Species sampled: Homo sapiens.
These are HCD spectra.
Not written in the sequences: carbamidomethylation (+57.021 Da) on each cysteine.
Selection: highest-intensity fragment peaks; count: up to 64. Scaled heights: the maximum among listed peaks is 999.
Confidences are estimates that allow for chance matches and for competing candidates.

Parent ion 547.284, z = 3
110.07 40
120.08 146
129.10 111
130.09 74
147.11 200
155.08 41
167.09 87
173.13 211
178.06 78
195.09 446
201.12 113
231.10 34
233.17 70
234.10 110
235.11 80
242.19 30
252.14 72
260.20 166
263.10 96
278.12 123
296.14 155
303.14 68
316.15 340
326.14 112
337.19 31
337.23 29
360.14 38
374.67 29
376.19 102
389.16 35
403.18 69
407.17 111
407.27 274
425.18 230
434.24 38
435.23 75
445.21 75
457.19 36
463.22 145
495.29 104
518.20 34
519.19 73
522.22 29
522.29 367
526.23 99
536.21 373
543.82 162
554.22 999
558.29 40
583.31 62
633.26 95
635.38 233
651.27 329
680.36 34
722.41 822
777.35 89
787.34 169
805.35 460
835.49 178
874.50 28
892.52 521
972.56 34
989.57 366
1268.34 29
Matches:
1) GHTEEPPGLSLDFLK, probability 99%
Molecular formula: C74H114N18O24 | Monoisotopic mass: 1638.8253 Da | Backbone bonds with an ion: 13 of 14 | Protein match: 5-hydroxytryptamine receptor 2C (HTR2C, P28335) | Location: 251-265 | Species: Homo sapiens | Order taken from the database: G1-H2
Annotation: 110.07 Imm-H | 120.08 Imm-F | 129.10 y1-18 | 130.09 y1-17 | 147.11 y1 | 155.08 internal PG | 167.09 a2 | 173.13 internal LS-28 | 195.09 b2 | 201.12 internal LS | 231.10 internal TE | 235.11 internal DF-28 | 242.19 y2-18 | 252.14 internal PPG | 260.20 y2 | 263.10 internal DF | 278.12 b3-18 | 296.14 b3 | 316.15 internal SLD | 326.14 b6^2 | 360.14 internal TEE | 374.67 b7^2 | 376.19 internal LDF | 403.18 b8^2 | 407.17 b4-18 | 407.27 y3 | 425.18 b4 | 457.19 internal TEEP | 463.22 internal SLDF | 495.29 y9^2 | 522.29 y4 | 526.23 a5 | 536.21 b5-18 | 543.82 y10^2 | 554.22 b5 | 583.31 internal PGLSLD | 633.26 b6-18 | 635.38 y5 | 651.27 b6 | 722.41 y6 | 777.35 a8 | 787.34 b8-18 | 805.35 b8 | 835.49 y7 | 874.50 y8-18 | 892.52 y8 | 989.57 y9